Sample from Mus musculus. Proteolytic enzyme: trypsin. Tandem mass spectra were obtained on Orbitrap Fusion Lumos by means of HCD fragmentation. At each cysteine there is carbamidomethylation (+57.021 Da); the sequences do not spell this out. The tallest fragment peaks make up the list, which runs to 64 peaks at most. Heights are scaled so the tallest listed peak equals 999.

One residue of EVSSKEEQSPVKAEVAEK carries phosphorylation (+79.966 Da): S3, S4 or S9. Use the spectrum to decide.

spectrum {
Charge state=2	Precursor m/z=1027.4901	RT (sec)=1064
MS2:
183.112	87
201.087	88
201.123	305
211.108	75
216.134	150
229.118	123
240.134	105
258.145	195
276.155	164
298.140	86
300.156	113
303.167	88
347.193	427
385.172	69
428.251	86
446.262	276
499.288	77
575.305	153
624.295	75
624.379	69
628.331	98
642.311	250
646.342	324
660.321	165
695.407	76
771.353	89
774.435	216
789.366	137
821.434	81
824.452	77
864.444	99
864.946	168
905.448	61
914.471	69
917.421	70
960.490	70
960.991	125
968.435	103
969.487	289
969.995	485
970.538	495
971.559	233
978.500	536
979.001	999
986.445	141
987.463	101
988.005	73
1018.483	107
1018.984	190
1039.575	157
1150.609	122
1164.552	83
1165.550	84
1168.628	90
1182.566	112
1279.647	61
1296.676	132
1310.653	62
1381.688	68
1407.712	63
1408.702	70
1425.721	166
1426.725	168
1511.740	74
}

The observation of b6 at 660.321, b7 at 789.366 and b8 at 917.421 is consistent with S9 and inconsistent with S4. A modification at S9 accounts for b6 at 660.321, b7 at 789.366 and b8 at 917.421, whereas one at S3 does not. EVSSKEEQS(ph)PVKAEVAEK, modified at S9.

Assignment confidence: confident
Fragment ions: {"y2": 276.155, "y3": 347.193, "y4": 446.262, "y5": 575.305, "y6": 646.342, "y7": 774.435, "b2": 229.118, "b6": 660.321, "b7": 789.366, "b8": 917.421, "y2-H2O": 258.145, "y4-H2O": 428.251, "y6-H2O": 628.331, "y10-H3PO4": 1039.575, "y12-H3PO4": 1296.676, "y13-H3PO4": 1425.721, "y16-H3PO4++": 864.444, "b2-H2O": 211.108, "b3-H2O": 298.140, "b4-H2O": 385.172, "b6-H2O": 642.311, "b7-H2O": 771.353, "b9-H3PO4": 986.445, "b11-H3PO4": 1182.566, "b12-H3PO4": 1310.653, "b13-H3PO4": 1381.688, "b17-H3PO4++": 905.448, "a2": 201.123, "prec-H3PO4++": 978.500, "prec-H2O++": 1018.483, "prec-NH3++": 1018.984, "AE internal": 201.087, "SK internal": 216.134, "AEV internal": 300.156, "SSK internal": 303.167, "y16-H3PO4++ iso1": 864.946, "prec-H3PO4++ iso1": 979.001, "y13-H3PO4 iso1": 1426.725}